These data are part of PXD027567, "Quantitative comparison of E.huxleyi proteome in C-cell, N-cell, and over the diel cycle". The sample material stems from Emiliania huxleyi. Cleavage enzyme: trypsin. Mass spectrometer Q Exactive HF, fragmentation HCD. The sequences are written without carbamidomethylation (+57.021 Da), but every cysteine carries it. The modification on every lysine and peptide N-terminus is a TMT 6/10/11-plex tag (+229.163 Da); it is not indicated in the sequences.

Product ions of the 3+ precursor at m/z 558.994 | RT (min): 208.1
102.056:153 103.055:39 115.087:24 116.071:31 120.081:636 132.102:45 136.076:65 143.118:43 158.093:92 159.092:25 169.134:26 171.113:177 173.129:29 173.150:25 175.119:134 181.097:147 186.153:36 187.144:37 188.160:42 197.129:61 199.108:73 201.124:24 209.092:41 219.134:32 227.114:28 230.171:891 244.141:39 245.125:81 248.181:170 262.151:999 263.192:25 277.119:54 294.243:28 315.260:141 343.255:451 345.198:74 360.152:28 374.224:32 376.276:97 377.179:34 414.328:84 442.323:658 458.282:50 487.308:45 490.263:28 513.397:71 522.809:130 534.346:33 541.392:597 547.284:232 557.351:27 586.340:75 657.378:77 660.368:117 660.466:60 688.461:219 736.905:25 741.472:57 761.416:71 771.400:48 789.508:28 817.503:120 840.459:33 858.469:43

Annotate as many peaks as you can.
175.119: y1 +R
262.151: y2 +S
377.179: y3 +D
490.263: y4 +L
547.284: y5 +G
660.368: y6 +L
761.416: y7 +T
858.469: y8 +P
343.255: b1 +L
442.323: b2 +V
541.392: b3 +V
688.461: b4 +F
817.503: b5 +E
158.093: y1-NH3
244.141: y2-H2O
245.125: y2-NH3
360.152: y3-NH3
840.459: y8-H2O
315.260: a1
414.328: a2
513.397: a3
660.466: a4
789.508: a5
143.118: int LG-CO
171.113: int LG
181.097: int PT-H2O
199.108: int PT
277.119: int FE
102.056: immonium E
120.081: immonium F
230.171: tag ion

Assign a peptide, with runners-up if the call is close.
#1 LVVFEPTLGLDSR - confident, 99%

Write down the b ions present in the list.
b1, b2, b3, b4 and b5.

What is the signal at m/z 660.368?
For m/z 660.368, the assignment is y6: the last 6 residues (LGLDSR), charge 1+.